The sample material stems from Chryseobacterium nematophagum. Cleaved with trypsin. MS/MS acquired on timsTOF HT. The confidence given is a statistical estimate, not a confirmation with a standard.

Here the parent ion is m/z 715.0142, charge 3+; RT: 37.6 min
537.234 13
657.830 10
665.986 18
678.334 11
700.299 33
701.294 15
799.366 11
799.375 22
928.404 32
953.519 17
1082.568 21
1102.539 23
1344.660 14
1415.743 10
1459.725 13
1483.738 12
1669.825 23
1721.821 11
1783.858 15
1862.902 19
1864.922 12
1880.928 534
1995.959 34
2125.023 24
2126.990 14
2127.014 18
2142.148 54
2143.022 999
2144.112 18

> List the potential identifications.
1) FDPNWKKADIEVYDMSGK (99%)

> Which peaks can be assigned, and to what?
y5: 537.234
y6: 700.299
y7: 799.366
y8: 928.404
y12++: 678.334
y13: 1483.738
y14: 1669.825
y15: 1783.858
y16: 1880.928
y17: 1995.959
y17+++: 665.986
b9: 1102.539
b11: 1344.660
b14: 1721.821
y16-H2O: 1862.902
p: 2143.022